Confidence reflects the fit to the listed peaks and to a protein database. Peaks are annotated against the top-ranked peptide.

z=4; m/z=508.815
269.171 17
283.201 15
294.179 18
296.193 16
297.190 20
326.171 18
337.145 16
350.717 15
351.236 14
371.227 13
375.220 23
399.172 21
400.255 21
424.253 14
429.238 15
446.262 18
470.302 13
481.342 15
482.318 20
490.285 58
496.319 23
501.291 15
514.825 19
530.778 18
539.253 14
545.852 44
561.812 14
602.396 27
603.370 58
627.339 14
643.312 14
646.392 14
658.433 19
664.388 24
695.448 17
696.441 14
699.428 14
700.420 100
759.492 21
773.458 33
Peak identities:
m/z 700.420: y6
m/z 490.285: y4
m/z 603.370: y5
m/z 545.852: b11^2
m/z 602.396: b12^2
m/z 496.319: b10^2
m/z 400.255: b4
m/z 297.190: int KPA
m/z 695.448: b7
m/z 350.717: y6^2
m/z 371.227: y3-H2O
Assignment: KVTAPVVKPAVIEPITEIK 90%
Modifications: none
Molecular formula: C95H166N22O26
Monoisotopic mass: 2031.2344 Da
Explained intensity: 44%
Bond coverage: 8 of 18
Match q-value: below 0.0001
Protein match: Uncharacterized protein (SAMN05444388_102164, A0A1M5ILU5)
Residues: 90-108
Species: Flavobacterium johnsoniae
Observed mass: 2031.231 Da
Residues the ladder does not order: K1-A4, P5-V7, K8-A10, T16-K19

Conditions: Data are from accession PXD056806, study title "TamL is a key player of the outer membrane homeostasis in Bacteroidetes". The sample analysed here came from Flavobacterium johnsoniae. Experimental condition: medium: CYE medium. The peptides come from proteins digested with trypsin. Instrument for these spectra: timsTOF Pro.